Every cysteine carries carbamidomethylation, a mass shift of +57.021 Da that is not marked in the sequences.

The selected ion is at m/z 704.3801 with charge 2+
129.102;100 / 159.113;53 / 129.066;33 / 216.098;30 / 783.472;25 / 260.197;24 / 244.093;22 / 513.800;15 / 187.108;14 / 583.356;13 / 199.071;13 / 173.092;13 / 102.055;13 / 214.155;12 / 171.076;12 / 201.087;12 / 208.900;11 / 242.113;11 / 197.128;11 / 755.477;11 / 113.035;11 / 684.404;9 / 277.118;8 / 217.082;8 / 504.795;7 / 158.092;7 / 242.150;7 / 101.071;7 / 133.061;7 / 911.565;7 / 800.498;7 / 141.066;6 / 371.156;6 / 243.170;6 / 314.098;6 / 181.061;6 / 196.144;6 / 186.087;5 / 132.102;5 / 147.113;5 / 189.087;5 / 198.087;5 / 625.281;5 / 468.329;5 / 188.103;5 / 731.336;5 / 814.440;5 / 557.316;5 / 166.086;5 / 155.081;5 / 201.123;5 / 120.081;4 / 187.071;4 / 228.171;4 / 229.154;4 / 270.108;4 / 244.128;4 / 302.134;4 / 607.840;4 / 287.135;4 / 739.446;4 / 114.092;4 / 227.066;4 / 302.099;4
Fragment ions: 166.086 = y1 +F, 625.281 = y5, 468.329 = b4, 583.356 = b5 +D, 684.404 = b6 +T, 783.472 = b7 +V, 911.565 = b8 +K, 513.800 = b9^2 +D, 557.316 = b10^2 +S, 277.118 = y2-18, 504.795 = b9-18^2, 755.477 = a7, 102.055 = immonium E, 120.081 = immonium F
Candidates, best first:
* RVVLDTVKDSEF | 0.99
PTMs: none | Calculated mass: 1406.7405 Da | Precursor error: +3.6 ppm | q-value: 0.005 | Source protein: VWFD domain-containing protein (BOX15_Mlig008746g5, A0A267G4B8) | Residues: 537-548 | Taxon: Macrostomum lignano | Observed mass: 1406.746 Da | Residues whose order the peaks leave open: R1-L4

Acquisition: Species of origin: Macrostomum lignano. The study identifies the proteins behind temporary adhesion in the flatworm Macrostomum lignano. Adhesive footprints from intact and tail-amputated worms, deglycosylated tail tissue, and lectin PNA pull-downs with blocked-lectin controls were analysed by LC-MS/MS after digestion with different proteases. Experimental condition: strain: DV1; material: adhesive footprints. For digestion, chymotrypsin was used. Fragmentation: HCD; instrument: Q Exactive.